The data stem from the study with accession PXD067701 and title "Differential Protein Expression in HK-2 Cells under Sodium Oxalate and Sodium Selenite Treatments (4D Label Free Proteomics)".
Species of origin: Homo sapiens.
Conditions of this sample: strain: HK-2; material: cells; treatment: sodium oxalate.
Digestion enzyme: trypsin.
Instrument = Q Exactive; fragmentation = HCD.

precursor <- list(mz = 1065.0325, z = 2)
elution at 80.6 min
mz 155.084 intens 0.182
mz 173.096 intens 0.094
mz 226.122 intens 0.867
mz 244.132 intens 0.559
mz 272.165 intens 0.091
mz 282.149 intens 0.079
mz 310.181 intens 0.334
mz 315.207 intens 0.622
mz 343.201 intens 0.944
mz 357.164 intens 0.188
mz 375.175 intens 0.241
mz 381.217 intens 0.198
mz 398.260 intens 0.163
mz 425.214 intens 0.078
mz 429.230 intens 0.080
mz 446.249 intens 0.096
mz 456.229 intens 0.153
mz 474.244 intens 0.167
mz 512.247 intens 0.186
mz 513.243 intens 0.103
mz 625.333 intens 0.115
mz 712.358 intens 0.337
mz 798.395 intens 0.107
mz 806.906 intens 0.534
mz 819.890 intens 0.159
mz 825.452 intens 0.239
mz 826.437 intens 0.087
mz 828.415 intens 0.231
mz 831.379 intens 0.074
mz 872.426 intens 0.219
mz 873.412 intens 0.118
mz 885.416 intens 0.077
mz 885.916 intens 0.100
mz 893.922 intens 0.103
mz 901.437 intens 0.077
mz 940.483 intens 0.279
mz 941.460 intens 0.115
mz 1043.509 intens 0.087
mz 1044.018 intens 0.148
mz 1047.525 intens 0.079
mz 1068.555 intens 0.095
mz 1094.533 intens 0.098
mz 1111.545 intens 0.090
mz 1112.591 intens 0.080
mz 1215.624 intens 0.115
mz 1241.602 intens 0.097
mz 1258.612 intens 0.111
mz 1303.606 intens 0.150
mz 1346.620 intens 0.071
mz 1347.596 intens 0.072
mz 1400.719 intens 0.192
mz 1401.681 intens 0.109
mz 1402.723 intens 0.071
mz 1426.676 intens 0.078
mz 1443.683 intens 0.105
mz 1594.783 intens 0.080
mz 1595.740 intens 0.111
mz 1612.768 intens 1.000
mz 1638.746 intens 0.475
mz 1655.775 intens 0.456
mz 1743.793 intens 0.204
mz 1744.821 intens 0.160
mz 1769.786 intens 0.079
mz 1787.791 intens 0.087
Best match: not identified
Measured neutral mass: 2128.050 Da